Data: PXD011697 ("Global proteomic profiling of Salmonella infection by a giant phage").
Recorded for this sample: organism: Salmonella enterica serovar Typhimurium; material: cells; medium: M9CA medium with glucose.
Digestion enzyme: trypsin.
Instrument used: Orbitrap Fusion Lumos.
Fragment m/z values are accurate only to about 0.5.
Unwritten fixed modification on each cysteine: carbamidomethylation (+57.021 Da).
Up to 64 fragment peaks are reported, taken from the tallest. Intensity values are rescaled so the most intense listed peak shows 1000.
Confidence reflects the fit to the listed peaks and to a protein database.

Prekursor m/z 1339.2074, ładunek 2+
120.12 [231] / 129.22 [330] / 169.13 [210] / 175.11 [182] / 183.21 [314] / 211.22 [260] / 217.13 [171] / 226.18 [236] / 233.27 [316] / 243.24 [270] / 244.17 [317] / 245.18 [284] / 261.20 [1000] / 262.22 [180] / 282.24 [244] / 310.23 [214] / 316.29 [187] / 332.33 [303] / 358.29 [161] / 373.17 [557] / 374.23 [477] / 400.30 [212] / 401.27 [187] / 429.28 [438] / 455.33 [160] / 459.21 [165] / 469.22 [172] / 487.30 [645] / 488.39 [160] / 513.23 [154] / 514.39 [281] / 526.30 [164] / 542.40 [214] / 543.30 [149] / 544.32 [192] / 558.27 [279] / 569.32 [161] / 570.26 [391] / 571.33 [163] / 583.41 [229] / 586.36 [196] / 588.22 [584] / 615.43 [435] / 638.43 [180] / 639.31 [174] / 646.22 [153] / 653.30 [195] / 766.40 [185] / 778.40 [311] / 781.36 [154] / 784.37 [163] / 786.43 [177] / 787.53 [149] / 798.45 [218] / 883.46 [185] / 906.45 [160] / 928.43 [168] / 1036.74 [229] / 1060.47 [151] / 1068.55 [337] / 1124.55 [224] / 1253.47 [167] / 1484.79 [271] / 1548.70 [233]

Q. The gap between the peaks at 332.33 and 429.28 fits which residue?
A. The interval measures 96.95 and matches proline (P), residue mass 97.05.

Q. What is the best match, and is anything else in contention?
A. FIAPLPFQNTPVVEAM(ox)QYGALLGGK
Assignment confidence: 0.99

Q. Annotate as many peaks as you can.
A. 261.20: y3 or b2, 487.30: y5, 429.28: b4, 615.43: y7, 1068.55: y20++, 129.22: y1-H2O, 233.27: a2, 778.40: y8, 332.33: b3, 514.39: a5, 558.27: y6, 243.24: b2-H2O or y3-H2O, 1548.70: y15, 1124.55: y11, 542.40: b5, 786.43: b7, 469.22: y5-H2O, 488.39: y5 M+1, 906.45: y9

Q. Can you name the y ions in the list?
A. y5, y6, y7, y8, y9, y11, y15 and y20.

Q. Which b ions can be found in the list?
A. b3, b4, b5 and b7.

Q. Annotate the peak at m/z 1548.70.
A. Ion y15 is the peak at m/z 1548.70: the last 15 residues (PVVEAMQYGALLGGK), charge 1+.